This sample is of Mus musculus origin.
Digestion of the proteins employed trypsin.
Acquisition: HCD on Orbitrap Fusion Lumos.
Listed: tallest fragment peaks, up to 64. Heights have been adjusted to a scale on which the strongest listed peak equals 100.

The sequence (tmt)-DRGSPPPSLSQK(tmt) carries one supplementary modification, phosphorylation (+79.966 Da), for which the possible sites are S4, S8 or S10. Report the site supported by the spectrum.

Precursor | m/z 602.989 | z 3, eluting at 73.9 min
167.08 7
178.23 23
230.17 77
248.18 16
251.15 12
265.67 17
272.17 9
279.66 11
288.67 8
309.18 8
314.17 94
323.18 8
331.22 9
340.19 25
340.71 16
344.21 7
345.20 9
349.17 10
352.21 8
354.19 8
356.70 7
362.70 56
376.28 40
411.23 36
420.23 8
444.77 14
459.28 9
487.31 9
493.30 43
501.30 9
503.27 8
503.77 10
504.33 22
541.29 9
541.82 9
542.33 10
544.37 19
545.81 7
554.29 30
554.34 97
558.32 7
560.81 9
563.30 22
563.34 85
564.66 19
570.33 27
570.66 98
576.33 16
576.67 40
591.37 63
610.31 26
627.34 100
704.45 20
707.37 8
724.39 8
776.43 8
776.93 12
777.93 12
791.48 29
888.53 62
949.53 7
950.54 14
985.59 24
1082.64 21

S4 carries the modification: (tmt)-DRGS(ph)PPPSLSQK(tmt). S4, not S8, is consistent with y7++ at 493.30, y5+ at 791.48 and y6+ at 888.53. Checked against y7++ at 493.30, y3+ at 591.37 and y6+ at 888.53: S4 fits, no fit for S10.

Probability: 0.99
Assignments: 376.28 -> y1+, 504.33 -> y2+, 591.37 -> y3+, 704.45 -> y4+, 791.48 -> y5+, 888.53 -> y6+, 444.77 -> y6++, 985.59 -> y7+, 493.30 -> y7++, 1082.64 -> y8+, 541.82 -> y8++, 345.20 -> b1+, 501.30 -> b2+, 251.15 -> b2++, 558.32 -> b3+, 279.66 -> b3++, 487.31 -> y2-NH3+, 344.21 -> y4-NH3++, 576.33 -> y9-H3PO4++, 541.29 -> b3-NH3+, 627.34 -> b4-H3PO4+, 314.17 -> b4-H3PO4++, 724.39 -> b5-H3PO4+, 362.70 -> b5-H3PO4++, 411.23 -> b6-H3PO4++, 503.27 -> b8-H3PO4++, 570.33 -> precursor-H3PO4+++, 610.31 -> PPSLSQ internal, 230.17 -> whole tag, 503.77 -> b8-H3PO4++ isotope, 542.33 -> y8++ isotope